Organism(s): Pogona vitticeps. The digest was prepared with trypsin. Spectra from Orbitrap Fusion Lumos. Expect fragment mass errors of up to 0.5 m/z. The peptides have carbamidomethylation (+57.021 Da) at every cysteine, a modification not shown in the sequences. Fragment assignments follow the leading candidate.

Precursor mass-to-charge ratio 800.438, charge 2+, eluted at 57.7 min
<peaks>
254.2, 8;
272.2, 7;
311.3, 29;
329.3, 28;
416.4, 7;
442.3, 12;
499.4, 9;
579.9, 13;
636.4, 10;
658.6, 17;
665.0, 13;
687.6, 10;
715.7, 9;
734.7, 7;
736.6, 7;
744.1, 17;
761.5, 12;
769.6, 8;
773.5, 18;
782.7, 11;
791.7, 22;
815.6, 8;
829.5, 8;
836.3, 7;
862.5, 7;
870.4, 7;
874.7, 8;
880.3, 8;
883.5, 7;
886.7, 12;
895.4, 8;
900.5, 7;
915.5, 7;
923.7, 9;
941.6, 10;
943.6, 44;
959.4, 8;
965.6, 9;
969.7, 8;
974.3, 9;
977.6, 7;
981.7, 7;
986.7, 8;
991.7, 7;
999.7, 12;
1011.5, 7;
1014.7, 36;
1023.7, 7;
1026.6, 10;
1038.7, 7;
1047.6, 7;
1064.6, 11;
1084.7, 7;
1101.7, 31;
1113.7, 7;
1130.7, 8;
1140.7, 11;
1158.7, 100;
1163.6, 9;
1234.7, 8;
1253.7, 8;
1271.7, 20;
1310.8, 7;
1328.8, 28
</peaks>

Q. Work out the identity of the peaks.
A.
254.2,b3-18
272.2,b3
311.3,b4-18
329.3,b4
416.4,y3
442.3,b5
499.4,b6
579.9,y11^2
636.4,y12^2
658.6,y5
665.0,y13^2
715.7,y14^2
744.1,y15^2
773.5,y6
791.7,p-18^2
886.7,y7
943.6,y8
1014.7,y9
1084.7,y10-17
1101.7,y10
1140.7,y11-18
1158.7,y11
1271.7,y12
1310.8,y13-18
1328.8,y13

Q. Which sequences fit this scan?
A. (ac)-AGTGLGSAGLDLEKLR
ID confidence: secure

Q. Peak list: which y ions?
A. y3, y5, y6, y7, y8, y9, y10, y11, y12, y13, y14 and y15.

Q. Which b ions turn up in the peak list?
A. b3, b4, b5 and b6.

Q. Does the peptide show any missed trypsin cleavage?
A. 1, C-terminal to K14.

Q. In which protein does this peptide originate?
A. ATP-dependent 6-phosphofructokinase (PFKL, A0A6J0T354), residues 2 to 17.